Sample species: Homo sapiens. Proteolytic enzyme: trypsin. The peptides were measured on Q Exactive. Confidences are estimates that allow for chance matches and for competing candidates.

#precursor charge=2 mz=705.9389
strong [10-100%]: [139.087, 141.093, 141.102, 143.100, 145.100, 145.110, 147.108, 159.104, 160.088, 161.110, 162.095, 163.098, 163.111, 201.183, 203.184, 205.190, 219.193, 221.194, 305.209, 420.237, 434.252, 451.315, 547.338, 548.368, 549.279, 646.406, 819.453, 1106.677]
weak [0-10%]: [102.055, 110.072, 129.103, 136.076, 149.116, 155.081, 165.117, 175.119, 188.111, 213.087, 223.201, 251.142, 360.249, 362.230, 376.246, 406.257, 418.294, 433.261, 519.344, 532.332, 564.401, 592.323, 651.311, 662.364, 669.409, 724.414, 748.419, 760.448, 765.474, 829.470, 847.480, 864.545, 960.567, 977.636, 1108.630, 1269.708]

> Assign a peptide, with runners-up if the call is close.
1. (itraq8)-EIVNSLK(itraq8) | 0.99

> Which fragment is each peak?
434.252 (b1), 451.315 (y1), 547.338 (b2), 646.406 (b3), 519.344 (a2), 406.257 (a1), 765.474 (y4), 760.448 (b4), 847.480 (b5), 564.401 (y2), 829.470 (b5-H2O), 977.636 (y6), 864.545 (y5), 102.055 (immonium E), 960.567 (b6)

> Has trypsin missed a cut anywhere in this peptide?
None were missed.

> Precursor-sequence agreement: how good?
Referenced to the computed m/z of 705.9424, the error is -5.0 ppm.

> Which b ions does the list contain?
b1, b2, b3, b4, b5 and b6.